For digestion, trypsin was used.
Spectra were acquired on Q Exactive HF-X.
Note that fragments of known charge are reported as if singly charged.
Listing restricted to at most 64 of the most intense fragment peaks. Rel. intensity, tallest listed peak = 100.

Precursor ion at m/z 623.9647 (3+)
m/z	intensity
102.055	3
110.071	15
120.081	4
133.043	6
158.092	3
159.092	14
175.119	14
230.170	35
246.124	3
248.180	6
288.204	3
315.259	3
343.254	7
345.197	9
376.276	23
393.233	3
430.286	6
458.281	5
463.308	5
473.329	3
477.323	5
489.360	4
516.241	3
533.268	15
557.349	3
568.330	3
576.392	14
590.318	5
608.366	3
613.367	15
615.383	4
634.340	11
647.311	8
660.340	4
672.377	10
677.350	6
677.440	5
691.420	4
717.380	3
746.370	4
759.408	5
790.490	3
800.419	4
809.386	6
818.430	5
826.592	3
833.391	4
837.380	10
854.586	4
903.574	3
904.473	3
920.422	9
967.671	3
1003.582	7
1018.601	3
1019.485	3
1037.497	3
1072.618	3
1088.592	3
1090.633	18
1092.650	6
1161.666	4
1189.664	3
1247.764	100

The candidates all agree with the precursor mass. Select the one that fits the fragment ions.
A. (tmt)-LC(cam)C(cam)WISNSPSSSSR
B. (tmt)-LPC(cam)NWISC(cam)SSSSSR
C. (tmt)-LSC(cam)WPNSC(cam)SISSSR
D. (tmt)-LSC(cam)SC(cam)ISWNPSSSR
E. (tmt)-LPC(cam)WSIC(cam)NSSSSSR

Answer: D
Matches (b and y ions) = 2 for A, 2 for B, 4 for C, 11 for D and 2 for E.

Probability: 99%
Interpreted peaks: 175.12 is y1; 533.27 is y5; 647.31 is y6; 833.39 is y7; 920.42 is y8; 343.25 is b1; 430.29 is b2; 590.32 is b3; 677.35 is b4; 837.38 is b5; 1037.50 is b7; 158.09 is y1-NH3; 516.24 is y5-NH3; 1019.49 is b7-H2O; 315.26 is a1; 809.39 is a5; 133.04 is imm C(cam); 159.09 is imm W; 230.17 is tag ion